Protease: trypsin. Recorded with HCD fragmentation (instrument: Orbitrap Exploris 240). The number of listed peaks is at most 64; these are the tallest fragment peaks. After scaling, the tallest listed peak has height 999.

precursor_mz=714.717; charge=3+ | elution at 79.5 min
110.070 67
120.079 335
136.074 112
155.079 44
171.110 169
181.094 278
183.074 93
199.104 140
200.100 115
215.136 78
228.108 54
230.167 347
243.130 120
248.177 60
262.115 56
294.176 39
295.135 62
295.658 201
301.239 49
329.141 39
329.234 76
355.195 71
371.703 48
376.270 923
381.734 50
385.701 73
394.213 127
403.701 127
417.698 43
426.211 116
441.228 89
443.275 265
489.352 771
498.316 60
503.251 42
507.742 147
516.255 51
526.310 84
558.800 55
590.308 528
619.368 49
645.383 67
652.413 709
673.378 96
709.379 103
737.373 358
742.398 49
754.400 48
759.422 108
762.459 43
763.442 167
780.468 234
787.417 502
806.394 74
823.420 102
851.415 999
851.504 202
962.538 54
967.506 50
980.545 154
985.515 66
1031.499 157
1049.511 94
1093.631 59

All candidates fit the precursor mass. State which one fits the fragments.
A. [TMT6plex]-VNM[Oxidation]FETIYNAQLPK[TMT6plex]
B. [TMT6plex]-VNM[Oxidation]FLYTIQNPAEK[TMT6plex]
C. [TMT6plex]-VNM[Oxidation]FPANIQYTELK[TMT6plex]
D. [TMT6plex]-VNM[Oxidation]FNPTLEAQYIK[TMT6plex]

Option D: [TMT6plex]-VNM[Oxidation]FNPTLEAQYIK[TMT6plex]. Ion types: b and y; matched: 5 for A, 5 for B, 6 for C and 13 for D.

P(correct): 0.99
Peak assignments: 120.079: imm. F, 136.074: imm. Y, 171.110: internal PT-CO, 181.094: internal PT-H2O, 199.104: internal PT, 200.100: internal AQ, 215.136: internal TL, 230.167: whole tag, 243.130: internal LE, 262.115: internal FN, 301.239: a1, 329.141: internal EAQ, 329.234: b1, 376.270: y1, 441.228: internal PTLE, 443.275: b2, 489.352: y2, 526.310: b3-CH4SO, 590.308: b3, 652.413: y3, 673.378: b4-CH4SO, 709.379: a4, 737.373: b4, 762.459: y4-H2O, 763.442: y4-NH3, 780.468: y4, 787.417: b5-CH4SO, 823.420: a5, 851.415: b5, 851.504: y5, 962.538: y6-H2O, 980.545: y6, 985.515: b7-CH4SO, 1031.499: b7-H2O, 1049.511: b7, 1093.631: y7